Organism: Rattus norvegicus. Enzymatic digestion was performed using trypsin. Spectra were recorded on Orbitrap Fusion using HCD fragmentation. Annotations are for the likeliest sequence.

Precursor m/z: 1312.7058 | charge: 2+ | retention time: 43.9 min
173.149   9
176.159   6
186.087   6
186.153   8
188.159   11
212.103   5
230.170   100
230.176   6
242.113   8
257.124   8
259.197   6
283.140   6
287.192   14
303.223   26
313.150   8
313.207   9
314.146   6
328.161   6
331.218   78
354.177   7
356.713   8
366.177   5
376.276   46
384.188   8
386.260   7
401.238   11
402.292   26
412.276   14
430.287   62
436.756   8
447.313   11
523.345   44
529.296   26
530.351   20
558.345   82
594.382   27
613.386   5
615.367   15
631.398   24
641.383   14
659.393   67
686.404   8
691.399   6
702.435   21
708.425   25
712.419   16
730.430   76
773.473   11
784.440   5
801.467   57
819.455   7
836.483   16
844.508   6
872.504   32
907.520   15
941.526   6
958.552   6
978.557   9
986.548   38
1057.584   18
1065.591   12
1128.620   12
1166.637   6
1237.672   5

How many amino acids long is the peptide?
The peptide is 23 residues long.

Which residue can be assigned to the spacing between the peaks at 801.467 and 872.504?
A residue mass of 71.037, that of alanine (A), matches the observed gap of 71.037.

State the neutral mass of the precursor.
Neutral mass = 2 × (m/z − 1.00728) = 2623.397 Da.

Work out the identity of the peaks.
376.276 -> y1; 523.345 -> y2; 594.382 -> y3; 708.425 -> y4; 836.483 -> y5; 907.520 -> y6; 978.557 -> y7; 1065.591 -> y8; 1166.637 -> y9; 1237.672 -> y10; 331.218 -> b1; 430.287 -> b2; 558.345 -> b3; 659.393 -> b4; 730.430 -> b5; 801.467 -> b6; 872.504 -> b7; 986.548 -> b8; 1057.584 -> b9; 1128.620 -> b10; 691.399 -> y4-NH3; 819.455 -> y5-NH3; 412.276 -> b2-H2O; 641.383 -> b4-H2O; 712.419 -> b5-H2O; 784.440 -> b6-NH3; 303.223 -> a1; 402.292 -> a2; 530.351 -> a3; 631.398 -> a4; 702.435 -> a5; 773.473 -> a6; 844.508 -> a7; 958.552 -> a8; 186.087 -> internal AN; 257.124 -> internal AAN; 314.146 -> internal AQN; 328.161 -> internal AAAN; 230.170 -> tag ion

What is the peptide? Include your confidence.
[TMT6plex]-TVQTAAANAASTAATSAAQNAFK[TMT6plex] - 0.99

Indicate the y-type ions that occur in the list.
y1, y2, y3, y4, y5, y6, y7, y8, y9 and y10.

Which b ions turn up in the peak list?
b1, b2, b3, b4, b5, b6, b7, b8, b9 and b10.

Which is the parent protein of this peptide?
Secretory carrier-associated membrane protein 1 (Scamp1, P56603), residues 312 to 334.